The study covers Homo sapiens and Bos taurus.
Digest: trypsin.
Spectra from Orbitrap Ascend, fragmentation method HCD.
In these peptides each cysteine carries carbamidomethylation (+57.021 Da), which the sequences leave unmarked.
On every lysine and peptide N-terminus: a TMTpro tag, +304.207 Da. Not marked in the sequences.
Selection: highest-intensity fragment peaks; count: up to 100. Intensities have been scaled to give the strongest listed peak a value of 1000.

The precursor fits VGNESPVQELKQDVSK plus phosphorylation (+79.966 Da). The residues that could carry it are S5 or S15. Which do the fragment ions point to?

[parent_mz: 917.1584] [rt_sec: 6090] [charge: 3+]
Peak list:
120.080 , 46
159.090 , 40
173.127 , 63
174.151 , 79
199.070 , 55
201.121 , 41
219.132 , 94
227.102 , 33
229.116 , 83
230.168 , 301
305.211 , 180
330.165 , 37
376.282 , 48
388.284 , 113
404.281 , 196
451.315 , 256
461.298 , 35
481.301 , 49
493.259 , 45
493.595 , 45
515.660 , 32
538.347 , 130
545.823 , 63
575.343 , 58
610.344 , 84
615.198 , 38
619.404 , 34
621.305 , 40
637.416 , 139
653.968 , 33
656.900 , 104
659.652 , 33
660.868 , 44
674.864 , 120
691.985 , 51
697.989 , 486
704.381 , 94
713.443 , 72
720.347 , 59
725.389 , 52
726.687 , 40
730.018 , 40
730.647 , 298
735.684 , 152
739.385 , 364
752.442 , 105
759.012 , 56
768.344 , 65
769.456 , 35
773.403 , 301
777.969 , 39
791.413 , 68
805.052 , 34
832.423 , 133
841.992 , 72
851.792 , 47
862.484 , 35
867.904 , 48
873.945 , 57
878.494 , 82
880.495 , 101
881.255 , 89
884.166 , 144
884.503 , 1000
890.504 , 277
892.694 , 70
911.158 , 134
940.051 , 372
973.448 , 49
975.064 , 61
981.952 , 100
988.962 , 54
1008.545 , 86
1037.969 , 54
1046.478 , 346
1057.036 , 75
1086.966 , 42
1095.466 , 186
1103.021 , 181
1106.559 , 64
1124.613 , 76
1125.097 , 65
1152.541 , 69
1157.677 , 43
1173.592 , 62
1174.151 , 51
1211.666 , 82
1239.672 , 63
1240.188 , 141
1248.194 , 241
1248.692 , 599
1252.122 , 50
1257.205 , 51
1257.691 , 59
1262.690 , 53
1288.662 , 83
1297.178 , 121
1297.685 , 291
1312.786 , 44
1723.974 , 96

S5 fits y2 at 538.347, y3 at 637.416 and y11^2+ at 940.051; the alternative, S15, fails to. site: S5 | peptide: VGNES(ph)PVQELKQDVSK.

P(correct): 0.99
What each peak is:
305.21	intact tag
376.28	a1
404.28	b1
451.32	y1
461.30	b2
538.35	y2
575.34	b3
619.40	y3-18
637.42	y3
656.90	y6^2+
704.38	b4
713.44	y7^2+
752.44	y4
769.46	y8-17^2+
773.40	b5-98
777.97	y8^2+
841.99	y9^2+
862.48	y5-18
880.50	y5
884.50	precursor-98^3+
911.16	precursor-18^3+
940.05	y11^2+
1057.04	b13^2+
1106.56	b14^2+
1124.61	y15-98^2+
1173.59	y15^2+
1312.79	y6